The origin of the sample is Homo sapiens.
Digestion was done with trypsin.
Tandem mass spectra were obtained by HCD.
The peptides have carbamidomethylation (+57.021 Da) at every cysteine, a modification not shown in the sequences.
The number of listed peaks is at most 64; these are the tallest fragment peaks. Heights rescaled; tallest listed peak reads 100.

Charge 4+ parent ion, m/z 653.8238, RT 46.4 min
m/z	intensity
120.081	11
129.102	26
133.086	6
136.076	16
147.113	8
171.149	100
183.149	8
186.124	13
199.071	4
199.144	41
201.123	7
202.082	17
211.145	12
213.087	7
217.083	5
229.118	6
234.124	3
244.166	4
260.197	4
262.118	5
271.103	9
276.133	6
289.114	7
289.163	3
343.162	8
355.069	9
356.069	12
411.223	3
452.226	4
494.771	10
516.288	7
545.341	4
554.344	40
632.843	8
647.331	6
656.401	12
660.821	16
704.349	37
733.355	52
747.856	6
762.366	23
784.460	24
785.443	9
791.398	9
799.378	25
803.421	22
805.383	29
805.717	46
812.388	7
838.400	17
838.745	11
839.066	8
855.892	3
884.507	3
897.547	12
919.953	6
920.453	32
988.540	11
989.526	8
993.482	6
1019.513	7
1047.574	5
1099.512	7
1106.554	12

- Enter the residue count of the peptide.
  24 residues.

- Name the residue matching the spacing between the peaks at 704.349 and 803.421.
  Difference 99.072, in line with valine (V) (residue mass 99.068).

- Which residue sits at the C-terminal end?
  Arginine, R.

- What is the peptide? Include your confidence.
  VVESPDFSKDEDYLGKVGMLNGGR (very strong)

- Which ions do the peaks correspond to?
  a(2) = 171.149 | y(20)+++ = 733.355 | y(22)+++ M+1 = 805.717 | b(2) = 199.144 | y(7) = 704.349 | y(22)+++ = 805.383 | y(21)+++ = 762.366 | y(8) = 803.421 | y(23)+++ = 838.400 | imm Y = 136.076 | int GK = 186.124 | y(10) = 988.540 | imm F = 120.081 | y(10)++ = 494.771 | y(12)++ = 632.843 | y(20)++ = 1099.512 | int PD = 213.087 | int VE-CO = 201.123 | y(15)++ = 812.388 | y(5) = 516.288 | int VE = 229.118 | y(17)++ = 919.953 | y(18)++ = 993.482 | y(6) = 647.331 | int ES = 217.083 | int ES-H2O = 199.071 | y(3) = 289.163

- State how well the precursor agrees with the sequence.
  Expected m/z 653.8220; deviation +2.8 ppm.

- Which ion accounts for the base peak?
  The peak at m/z 171.149 is assigned to a(2), which represents the first 2 residues (VV), charge 1+, minus CO.